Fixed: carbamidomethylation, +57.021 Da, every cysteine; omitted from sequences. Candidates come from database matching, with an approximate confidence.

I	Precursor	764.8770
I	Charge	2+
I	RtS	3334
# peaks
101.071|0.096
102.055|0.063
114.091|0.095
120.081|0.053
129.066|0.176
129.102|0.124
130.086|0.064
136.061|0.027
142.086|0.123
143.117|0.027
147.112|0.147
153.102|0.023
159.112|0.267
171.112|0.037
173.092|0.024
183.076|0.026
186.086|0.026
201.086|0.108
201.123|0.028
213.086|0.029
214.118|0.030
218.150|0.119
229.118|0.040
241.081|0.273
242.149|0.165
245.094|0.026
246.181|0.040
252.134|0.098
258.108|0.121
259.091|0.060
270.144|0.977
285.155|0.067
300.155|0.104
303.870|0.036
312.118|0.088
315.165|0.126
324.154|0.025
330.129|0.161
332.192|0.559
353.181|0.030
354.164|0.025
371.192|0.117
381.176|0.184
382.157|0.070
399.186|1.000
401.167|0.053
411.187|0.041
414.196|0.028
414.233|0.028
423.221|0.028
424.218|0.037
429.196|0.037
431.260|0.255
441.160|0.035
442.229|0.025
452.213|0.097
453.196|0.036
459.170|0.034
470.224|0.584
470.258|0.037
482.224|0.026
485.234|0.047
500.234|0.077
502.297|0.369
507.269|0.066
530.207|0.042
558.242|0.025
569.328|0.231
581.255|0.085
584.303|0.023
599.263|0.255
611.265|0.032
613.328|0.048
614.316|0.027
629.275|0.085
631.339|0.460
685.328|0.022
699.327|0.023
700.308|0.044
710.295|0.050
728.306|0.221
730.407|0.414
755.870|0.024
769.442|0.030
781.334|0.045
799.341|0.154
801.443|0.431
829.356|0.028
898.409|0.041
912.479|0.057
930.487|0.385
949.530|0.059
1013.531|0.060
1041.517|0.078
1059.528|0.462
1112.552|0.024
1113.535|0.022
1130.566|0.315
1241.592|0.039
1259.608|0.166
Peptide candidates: {"[Formyl]-LQEAEEAVEAVNAK": "fair, 80%", "something else": "speculative, 20%"}
Observed mass: 1527.739 Da
Peaks accounted for: b3 399.186 | b2 270.144 | b4 470.224 | y3 332.192 | y10 1059.528 | y6 631.339 | y8 801.443 | y7 730.407 | y9 930.487 | y5 502.297 | y11 1130.566 | EE-H2O internal 241.081 | y4 431.260 | b5 599.263 | b6 728.306 | b3-H2O 381.176 | y12 1259.608 | a2 242.149 | EAE internal 330.129 | b7 799.341 | y1 147.112 | y3-NH3 315.165 | y1-H2O 129.102 | b1 142.086 | QE internal 258.108 | y2 218.150 | a3 371.192 | EA internal 201.086 | EAV internal 300.155 | b2-H2O 252.134 | b4-H2O 452.213 | imm(Q) 101.071 | a1 114.091 | EAE-H2O internal 312.118 | b5-H2O 581.255 | y10-H2O 1041.517 | b3-NH3 382.157 | AVN internal 285.155 | y1-NH3 130.086 | imm(E) 102.055 | EE internal 259.091 | y9-H2O 912.479 | AEEA internal 401.167 | b6-H2O 710.295 | y6-H2O 613.328 | b7-H2O 781.334 | a6 700.308 | b8 898.409 | VE internal 229.118 | y12-H2O 1241.592 | EEAV internal 429.196 | AV internal 171.112 | b4-NH3 453.196 | EAEE internal 459.170 | VN internal 214.118 | y4-NH3 414.233 | EAVN internal 414.196 | y2-NH3 201.123 | AV-CO internal 143.117 | y6-NH3 614.316 | NA internal 186.086 | EA-H2O internal 183.076 | a4 442.229 | p-H2O²⁺ 755.870 | y11-H2O 1112.552 | EA-CO internal 173.092 | y13-H2O²⁺ 685.328 | y11-NH3 1113.535

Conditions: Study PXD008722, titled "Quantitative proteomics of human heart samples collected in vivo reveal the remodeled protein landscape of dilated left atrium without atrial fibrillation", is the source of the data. The sample comes from Homo sapiens. Sample details: material: right atrium biopsy; clinical group: mitral valve regurgitation; fraction: 2. For digestion, trypsin was used. MS instrument: Q Exactive | fragmentation: HCD.